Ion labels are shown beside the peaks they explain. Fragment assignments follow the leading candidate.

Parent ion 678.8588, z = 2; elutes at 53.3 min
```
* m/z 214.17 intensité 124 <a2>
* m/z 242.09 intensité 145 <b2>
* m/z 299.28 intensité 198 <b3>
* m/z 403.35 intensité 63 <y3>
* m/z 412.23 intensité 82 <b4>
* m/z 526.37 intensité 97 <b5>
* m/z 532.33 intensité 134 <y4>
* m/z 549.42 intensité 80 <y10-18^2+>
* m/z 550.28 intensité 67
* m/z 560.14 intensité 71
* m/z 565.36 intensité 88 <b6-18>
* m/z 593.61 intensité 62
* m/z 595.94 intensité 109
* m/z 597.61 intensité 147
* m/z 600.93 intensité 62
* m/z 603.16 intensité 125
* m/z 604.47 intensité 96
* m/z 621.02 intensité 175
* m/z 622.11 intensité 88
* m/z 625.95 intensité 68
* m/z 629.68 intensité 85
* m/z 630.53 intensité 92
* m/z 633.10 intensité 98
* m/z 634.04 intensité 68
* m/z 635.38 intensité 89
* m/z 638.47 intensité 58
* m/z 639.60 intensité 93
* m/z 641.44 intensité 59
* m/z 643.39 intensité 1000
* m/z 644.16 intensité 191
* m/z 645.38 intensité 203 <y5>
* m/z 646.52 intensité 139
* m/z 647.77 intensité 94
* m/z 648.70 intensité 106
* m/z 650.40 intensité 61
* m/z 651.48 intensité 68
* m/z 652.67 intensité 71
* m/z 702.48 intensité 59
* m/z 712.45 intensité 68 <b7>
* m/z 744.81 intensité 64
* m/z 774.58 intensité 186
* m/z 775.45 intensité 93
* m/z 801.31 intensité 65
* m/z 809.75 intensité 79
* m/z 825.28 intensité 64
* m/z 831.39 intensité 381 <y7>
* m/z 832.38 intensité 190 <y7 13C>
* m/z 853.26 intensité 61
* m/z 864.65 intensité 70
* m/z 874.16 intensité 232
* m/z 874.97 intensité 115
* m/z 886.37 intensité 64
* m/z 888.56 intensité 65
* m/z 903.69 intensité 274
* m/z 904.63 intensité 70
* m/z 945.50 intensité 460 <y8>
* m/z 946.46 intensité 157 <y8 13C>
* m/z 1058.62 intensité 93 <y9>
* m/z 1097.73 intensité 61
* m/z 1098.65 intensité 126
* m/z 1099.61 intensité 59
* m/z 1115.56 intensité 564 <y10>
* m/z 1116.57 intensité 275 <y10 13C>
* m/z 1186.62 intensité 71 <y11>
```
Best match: (+57.02)-LAGLNGELEEVR
Est. probability: 0.85
Precursor mass error: -1.1 ppm; Intensity explained: 40%; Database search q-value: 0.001; Protein match: Paramyosin, long form (Prm, P35415); Protein's organism: Drosophila melanogaster

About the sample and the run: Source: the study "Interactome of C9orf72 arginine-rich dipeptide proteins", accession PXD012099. Origin (species): Drosophila melanogaster. The digesting enzyme was trypsin. Spectra were acquired by CID fragmentation; the instrument was LTQ Orbitrap Velos. Expect fragment mass errors of up to 0.5 m/z.